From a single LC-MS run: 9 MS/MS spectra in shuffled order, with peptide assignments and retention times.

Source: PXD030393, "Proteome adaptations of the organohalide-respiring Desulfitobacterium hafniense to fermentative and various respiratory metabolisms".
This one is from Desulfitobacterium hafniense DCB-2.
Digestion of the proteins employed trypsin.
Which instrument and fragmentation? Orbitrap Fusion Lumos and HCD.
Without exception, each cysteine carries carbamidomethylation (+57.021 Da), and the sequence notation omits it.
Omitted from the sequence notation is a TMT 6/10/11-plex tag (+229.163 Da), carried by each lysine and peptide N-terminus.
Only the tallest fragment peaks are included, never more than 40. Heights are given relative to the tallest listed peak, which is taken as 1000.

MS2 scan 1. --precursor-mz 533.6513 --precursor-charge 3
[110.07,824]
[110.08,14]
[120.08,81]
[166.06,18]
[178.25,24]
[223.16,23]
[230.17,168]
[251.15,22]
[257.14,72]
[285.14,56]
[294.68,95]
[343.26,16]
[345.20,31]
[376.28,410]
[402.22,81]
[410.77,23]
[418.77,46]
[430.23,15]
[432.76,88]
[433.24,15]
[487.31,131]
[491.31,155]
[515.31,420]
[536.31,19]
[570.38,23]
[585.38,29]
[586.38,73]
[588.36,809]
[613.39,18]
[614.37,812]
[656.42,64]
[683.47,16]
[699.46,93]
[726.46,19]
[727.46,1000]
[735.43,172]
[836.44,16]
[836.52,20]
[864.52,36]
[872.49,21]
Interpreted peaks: 110.07: immonium H | 120.08: immonium F | 223.16: int. LH-CO | 230.17: cleaved tag | 251.15: int. LH | 257.14: int. HF-CO | 285.14: int. HF | 294.68: y3^2 | 345.20: b1 | 376.28: y1 | 402.22: b2 | 432.76: b6^2 | 487.31: a3 | 491.31: y2 | 515.31: b3 | 586.38: a4 | 588.36: y3 | 614.37: b4 | 699.46: a5 | 727.46: b5 | 735.43: y4 | 836.52: a6 | 864.52: b6 | 872.49: y5
Putative IDs:
* DGIVLHFPDK: 0.99
RT (min): 90.4

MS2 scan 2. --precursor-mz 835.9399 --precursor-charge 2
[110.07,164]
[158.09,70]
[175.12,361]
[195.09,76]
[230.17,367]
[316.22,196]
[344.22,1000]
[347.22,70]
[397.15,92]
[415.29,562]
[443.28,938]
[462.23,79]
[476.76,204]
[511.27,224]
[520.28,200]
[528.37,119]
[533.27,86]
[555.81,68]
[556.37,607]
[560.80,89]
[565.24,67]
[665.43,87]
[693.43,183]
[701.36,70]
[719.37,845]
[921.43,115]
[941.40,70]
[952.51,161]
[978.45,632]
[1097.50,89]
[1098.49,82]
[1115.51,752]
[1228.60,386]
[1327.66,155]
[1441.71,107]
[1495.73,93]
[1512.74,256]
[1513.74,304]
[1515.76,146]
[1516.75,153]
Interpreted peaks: 110.07: immonium H | 158.09: y1-NH3 | 175.12: y1 | 195.09: int. HG | 230.17: cleaved tag | 316.22: a1 | 344.22: b1 | 397.15: int. HGSD | 415.29: a2 | 443.28: b2 | 462.23: y4 | 476.76: b7^2 | 511.27: b8-H2O^2 | 520.28: b8^2 | 528.37: a3 | 533.27: y5 | 556.37: b3 | 560.80: b9-H2O^2 | 665.43: a4 | 693.43: b4 | 701.36: y7-H2O | 719.37: y7 | 921.43: y9 | 952.51: b7 | 978.45: y10 | 1097.50: y11-H2O | 1098.49: y11-NH3 | 1115.51: y11 | 1228.60: y12 | 1327.66: y13
Putative IDs:
* NVIHGSDSVASAER: 0.99
RT (min): 54.0

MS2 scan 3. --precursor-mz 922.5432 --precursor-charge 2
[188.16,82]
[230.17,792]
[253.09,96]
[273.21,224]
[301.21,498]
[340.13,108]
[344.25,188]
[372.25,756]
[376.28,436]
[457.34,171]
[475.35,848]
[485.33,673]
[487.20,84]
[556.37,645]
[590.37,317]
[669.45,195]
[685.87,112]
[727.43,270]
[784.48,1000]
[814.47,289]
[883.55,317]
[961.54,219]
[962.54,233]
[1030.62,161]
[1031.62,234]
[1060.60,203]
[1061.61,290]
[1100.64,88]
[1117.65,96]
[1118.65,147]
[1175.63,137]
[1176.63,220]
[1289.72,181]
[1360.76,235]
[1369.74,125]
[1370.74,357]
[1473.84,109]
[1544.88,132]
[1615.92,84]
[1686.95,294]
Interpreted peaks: 230.17: cleaved tag | 253.09: int. HD | 273.21: a1 | 301.21: b1 | 340.13: int. SHD | 344.25: a2 | 372.25: b2 | 376.28: y1 | 457.34: a3 | 475.35: y2 | 485.33: b3 | 487.20: int. FSHD | 556.37: b4 | 590.37: y3 | 669.45: b5 | 727.43: y4 | 784.48: b6 | 814.47: y5 | 883.55: b7 | 961.54: y6 | 962.54: y6 isotope | 1030.62: b8 | 1060.60: y7 | 1117.65: b9 | 1175.63: y8 | 1369.74: b11
Putative IDs:
* AALALDVFSHDVK: 0.99
RT (min): 102.1

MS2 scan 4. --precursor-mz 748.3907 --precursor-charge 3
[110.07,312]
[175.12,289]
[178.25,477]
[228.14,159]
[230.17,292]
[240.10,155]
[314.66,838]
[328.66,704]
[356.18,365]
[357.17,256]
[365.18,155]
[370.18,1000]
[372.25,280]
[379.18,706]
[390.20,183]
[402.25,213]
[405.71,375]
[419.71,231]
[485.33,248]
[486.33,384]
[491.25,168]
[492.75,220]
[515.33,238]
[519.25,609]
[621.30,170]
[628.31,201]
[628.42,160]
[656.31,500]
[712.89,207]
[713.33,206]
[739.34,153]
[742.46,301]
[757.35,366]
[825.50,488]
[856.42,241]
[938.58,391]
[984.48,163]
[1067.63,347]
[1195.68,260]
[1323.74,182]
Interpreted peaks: 110.07: immonium H | 175.12: y1 | 228.14: int. VQ | 230.17: cleaved tag | 328.66: b3^2 | 370.18: b4-H2O^2 | 379.18: b4^2 | 390.20: b1 | 402.25: y3 | 419.71: b5-H2O^2 | 491.25: a2 | 492.75: b6^2 | 515.33: y4 | 519.25: b2 | 621.30: b8^2 | 628.31: a3 | 628.42: y5 | 656.31: b3 | 739.34: b4-H2O | 742.46: y6 | 757.35: b4 | 825.50: y7-CH4SO | 856.42: b5 | 938.58: y8-CH4SO | 984.48: b6 | 1067.63: y9-CH4SO | 1195.68: y10-CH4SO | 1323.74: y11-CH4SO
Putative IDs:
* CEHTVQQELM[Oxidation]NLILNR: 0.99
RT (min): 102.2

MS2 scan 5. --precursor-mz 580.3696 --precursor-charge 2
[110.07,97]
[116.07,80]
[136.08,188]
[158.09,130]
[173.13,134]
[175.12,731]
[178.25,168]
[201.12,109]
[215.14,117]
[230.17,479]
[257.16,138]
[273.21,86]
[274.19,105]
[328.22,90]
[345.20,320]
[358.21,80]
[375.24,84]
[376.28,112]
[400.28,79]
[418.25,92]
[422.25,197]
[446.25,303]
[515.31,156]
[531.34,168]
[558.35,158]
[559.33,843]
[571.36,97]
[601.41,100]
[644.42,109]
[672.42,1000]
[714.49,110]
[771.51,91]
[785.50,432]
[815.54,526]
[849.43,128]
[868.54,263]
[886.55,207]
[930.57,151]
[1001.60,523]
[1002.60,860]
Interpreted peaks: 158.09: y1-NH3 | 173.13: int. TV-CO | 175.12: y1 | 201.12: int. TV | 215.14: int. TI | 230.17: cleaved tag | 257.16: y2-NH3 | 274.19: y2 | 328.22: int. TIL | 345.20: b1 | 358.21: y3-NH3 | 375.24: y3 | 418.25: a2 | 446.25: b2 | 531.34: a3 | 559.33: b3 | 571.36: p-H2O^2 | 601.41: y5 | 644.42: a4 | 672.42: b4 | 714.49: y6 | 785.50: b5 | 815.54: y7 | 868.54: b6-H2O | 886.55: b6
Putative IDs:
* DTILLTVR: 0.99
RT (min): 88.5

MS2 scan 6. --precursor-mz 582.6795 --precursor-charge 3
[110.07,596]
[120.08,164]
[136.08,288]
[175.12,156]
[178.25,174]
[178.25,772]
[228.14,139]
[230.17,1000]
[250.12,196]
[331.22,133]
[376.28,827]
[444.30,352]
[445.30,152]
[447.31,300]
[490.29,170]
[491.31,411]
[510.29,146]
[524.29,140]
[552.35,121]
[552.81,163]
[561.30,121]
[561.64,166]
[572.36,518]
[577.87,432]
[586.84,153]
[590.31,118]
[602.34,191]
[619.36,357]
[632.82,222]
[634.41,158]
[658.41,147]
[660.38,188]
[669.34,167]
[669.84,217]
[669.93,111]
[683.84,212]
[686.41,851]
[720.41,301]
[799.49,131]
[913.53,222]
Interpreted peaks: 230.17: cleaved tag | 331.22: b1 | 376.28: y1 | 444.30: b2 | 491.31: y2 | 572.36: b3 | 602.34: y3-NH3 | 619.36: y3 | 658.41: a4 | 686.41: b4 | 720.41: y4 | 799.49: b5 | 913.53: b6
Putative IDs:
* TLQNINLTQDK: 0.99
RT (min): 83.5

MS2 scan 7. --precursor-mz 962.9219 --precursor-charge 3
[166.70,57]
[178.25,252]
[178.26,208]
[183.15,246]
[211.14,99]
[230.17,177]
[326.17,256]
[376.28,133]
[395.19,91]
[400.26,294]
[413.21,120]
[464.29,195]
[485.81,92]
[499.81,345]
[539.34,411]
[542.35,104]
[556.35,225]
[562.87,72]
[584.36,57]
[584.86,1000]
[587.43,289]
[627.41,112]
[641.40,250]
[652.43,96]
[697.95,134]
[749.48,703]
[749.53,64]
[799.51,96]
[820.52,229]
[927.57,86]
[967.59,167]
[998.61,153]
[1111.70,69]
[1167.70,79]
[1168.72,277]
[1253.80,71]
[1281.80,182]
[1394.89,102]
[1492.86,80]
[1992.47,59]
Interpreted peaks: 183.15: int. IP-CO | 211.14: int. IP | 230.17: cleaved tag | 326.17: int. PID | 376.28: y1 | 400.26: b3^2 | 413.21: int. PIDS | 464.29: b4^2 | 499.81: b5^2 | 539.34: y2 | 556.35: b6^2 | 584.36: y8^2 | 584.86: b7^2 | 587.43: b1 | 641.40: b8^2 | 652.43: y3 | 697.95: b9^2 | 749.48: y4 | 799.51: b3 | 820.52: y5 | 927.57: b4 | 967.59: y6 | 998.61: b5 | 1111.70: b6 | 1167.70: y8 | 1168.72: b7 | 1253.80: a8 | 1281.80: b8 | 1394.89: b9 | 1492.86: y11
Putative IDs:
* KPDQAIGIIPIDSIFAPIYK: 0.99
RT (min): 122.5

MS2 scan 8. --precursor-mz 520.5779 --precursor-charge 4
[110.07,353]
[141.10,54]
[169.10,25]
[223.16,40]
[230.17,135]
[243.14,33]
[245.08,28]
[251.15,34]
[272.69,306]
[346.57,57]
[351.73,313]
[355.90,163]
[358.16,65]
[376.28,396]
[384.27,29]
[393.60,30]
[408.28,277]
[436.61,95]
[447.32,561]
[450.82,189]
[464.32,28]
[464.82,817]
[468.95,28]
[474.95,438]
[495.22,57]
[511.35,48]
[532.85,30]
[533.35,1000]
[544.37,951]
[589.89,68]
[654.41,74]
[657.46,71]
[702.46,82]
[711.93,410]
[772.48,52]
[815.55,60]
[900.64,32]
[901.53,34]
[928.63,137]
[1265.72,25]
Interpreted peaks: 110.07: immonium H | 141.10: int. PA-CO | 169.10: int. PA | 223.16: int. LH-CO | 230.17: cleaved tag | 243.14: int. IE | 245.08: int. ED | 251.15: int. LH | 272.69: y3^2 | 351.73: b2^2 | 355.90: b5^3 | 358.16: int. IED | 376.28: y1 | 393.60: b6^3 | 408.28: b3^2 | 436.61: b7^3 | 447.32: y2 | 464.82: b4^2 | 474.95: b8^3 | 495.22: int. HIED | 533.35: b5^2 | 544.37: y3 | 589.89: b6^2 | 654.41: b7^2 | 657.46: y4 | 702.46: b2 | 711.93: b8^2 | 772.48: y5 | 815.55: b3 | 900.64: a4 | 901.53: y6 | 928.63: b4
Putative IDs:
* KDLLHIEDLPAK: 0.99
RT (min): 89.6

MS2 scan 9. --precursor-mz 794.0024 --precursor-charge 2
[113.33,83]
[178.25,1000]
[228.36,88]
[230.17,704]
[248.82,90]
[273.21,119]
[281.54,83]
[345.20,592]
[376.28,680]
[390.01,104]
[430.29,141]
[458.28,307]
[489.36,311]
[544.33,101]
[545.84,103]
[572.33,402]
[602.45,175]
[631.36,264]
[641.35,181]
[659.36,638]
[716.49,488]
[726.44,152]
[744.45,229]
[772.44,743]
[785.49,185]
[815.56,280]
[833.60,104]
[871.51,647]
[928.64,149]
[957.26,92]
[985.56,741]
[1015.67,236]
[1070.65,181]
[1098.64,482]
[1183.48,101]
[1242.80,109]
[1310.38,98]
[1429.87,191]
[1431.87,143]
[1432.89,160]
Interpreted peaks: 230.17: cleaved tag | 345.20: b1 | 376.28: y1 | 430.29: a2 | 458.28: b2 | 489.36: y2 | 544.33: a3 | 572.33: b3 | 602.45: y3 | 631.36: a4 | 641.35: b4-H2O | 659.36: b4 | 716.49: y4 | 744.45: a5 | 772.44: b5 | 785.49: p-NH3^2 | 815.56: y5 | 871.51: b6 | 928.64: y6 | 985.56: b7 | 1015.67: y7 | 1070.65: a8 | 1098.64: b8 | 1242.80: y9
Putative IDs:
* DLNSLVNLIK: 0.99
RT (min): 117.5